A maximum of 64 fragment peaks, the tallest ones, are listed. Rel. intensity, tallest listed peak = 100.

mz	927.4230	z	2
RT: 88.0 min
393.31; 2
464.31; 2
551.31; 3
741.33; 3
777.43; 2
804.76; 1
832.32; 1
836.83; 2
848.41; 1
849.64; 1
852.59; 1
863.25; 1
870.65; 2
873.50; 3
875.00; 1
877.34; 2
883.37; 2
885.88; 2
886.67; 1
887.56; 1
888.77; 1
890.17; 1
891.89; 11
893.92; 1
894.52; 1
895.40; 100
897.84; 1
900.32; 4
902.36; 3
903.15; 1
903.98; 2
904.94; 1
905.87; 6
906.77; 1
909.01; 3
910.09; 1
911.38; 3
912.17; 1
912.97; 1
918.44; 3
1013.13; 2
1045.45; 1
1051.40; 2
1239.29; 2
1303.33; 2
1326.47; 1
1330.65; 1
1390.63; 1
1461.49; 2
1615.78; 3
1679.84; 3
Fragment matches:
b3 +(tmt)-YAS 551.31
b9 1330.65
b12 +FSD 1679.84
precursor-H2O 2+ 918.44
Putative peptide: (tmt)-YASPEM(ox)C(cam)FVFSDR
Estimated probability: 0.90
Lower-ranked matches: none
Formula: C79[13C]4H121N18[15N]O25S2; Monoisotopic mass: 1852.8327 Da; Share of listed intensity explained: 5%; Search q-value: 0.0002; Precursor neutral mass: 1852.831 Da

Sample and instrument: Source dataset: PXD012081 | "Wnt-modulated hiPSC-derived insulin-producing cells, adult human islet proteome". The sample was sourced from Homo sapiens. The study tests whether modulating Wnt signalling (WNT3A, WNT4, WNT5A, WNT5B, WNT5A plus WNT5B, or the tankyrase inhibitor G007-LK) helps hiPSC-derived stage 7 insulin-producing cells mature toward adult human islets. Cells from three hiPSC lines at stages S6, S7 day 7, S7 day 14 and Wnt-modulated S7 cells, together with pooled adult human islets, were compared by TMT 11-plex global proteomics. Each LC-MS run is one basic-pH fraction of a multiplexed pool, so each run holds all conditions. Conditions of this sample: run type: fraction series; material: hiPSC-derived pancreatic endocrine cells and adult pancreatic islets (mixed in TMT pool); extract: basic pH reversed-phase peptide fraction. Proteolytic enzyme: trypsin. How were the spectra acquired? On Orbitrap Fusion, using CID. Fragments were measured at unit resolution, so match them within 0.5 m/z.